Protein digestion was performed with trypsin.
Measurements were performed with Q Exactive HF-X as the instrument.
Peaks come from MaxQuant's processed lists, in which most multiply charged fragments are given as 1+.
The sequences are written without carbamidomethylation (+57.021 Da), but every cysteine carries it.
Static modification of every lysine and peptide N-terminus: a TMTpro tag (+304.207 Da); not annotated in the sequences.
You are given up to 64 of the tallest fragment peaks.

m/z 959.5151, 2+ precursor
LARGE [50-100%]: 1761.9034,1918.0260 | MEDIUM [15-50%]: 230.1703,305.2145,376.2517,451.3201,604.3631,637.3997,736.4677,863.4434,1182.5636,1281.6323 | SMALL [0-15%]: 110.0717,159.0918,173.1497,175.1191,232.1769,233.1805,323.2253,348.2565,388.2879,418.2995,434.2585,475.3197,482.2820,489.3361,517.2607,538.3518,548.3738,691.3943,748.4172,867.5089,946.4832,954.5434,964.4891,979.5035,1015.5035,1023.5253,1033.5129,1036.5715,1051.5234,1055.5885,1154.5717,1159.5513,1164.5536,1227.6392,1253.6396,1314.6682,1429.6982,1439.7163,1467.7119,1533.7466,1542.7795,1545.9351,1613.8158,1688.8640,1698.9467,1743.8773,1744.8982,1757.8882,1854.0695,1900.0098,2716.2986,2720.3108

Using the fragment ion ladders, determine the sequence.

Taking the precursor at m/z 959.5151 with its charge of 2+, we get a neutral mass of 1917.016 Da.

Stepping through the y ions from the C-terminus, beginning from water plus a proton (19.018):
y1 451.3201: +432.3023 = K(+304.21)
y2 637.3997: +186.0796 = W
y3 736.4677: +99.0680 = V
y4 867.5089: +131.0412 = M
y5 954.5434: +87.0345 = S
y6 1055.5885: +101.0451 = T
y8 1227.6392: +172.0507 = a mass that would fit D + G
y9 1314.6682: +87.0290 = S
y10 1429.6982: +115.0300 = D
y11 1542.7795: +113.0813 = L/I
Last y ion to whole peptide (MH+): 375.24 = A with the terminal +304.21

We read the b series from the N-terminus, starting from a proton (1.007):
b1 376.2517: +375.2444 = A with the terminal +304.21
b2 489.3361: +113.0844 = L/I
b3 604.3631: +115.0270 = D
b4 691.3943: +87.0312 = S
b5 748.4172: +57.0229 = G
b6 863.4434: +115.0262 = D
b7 964.4891: +101.0457 = T
b8 1051.5234: +87.0343 = S
b9 1182.5636: +131.0402 = M
b10 1281.6323: +99.0687 = V
b11 1467.7119: +186.0796 = W
From the final b ion to the full peptide (MH+, water subtracted): 432.30 = K(+304.21)

The peptide assignment is ALDSGDTSMVWK, for which the calculated mass is 1917.016 Da. Note that the steps do not separate L from I.

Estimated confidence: 99%
Annotation:
* 451.3201 = y1
* 637.3997 = y2
* 736.4677 = y3
* 867.5089 = y4
* 954.5434 = y5
* 1055.5885 = y6
* 1227.6392 = y8
* 1314.6682 = y9
* 1429.6982 = y10
* 1542.7795 = y11
* 376.2517 = b1
* 489.3361 = b2
* 604.3631 = b3
* 691.3943 = b4
* 748.4172 = b5
* 863.4434 = b6
* 964.4891 = b7
* 1051.5234 = b8
* 1182.5636 = b9
* 1281.6323 = b10
* 1467.7119 = b11
* 946.4832 = b7-H2O
* 1033.5129 = b8-H2O
* 1164.5536 = b9-H2O
* 348.2565 = a1
* 1023.5253 = a8
* 1154.5717 = a9
* 1253.6396 = a10
* 1439.7163 = a11
* 1918.0260 = precursor
* 159.0918 = Imm-W
* 305.2145 = tag ion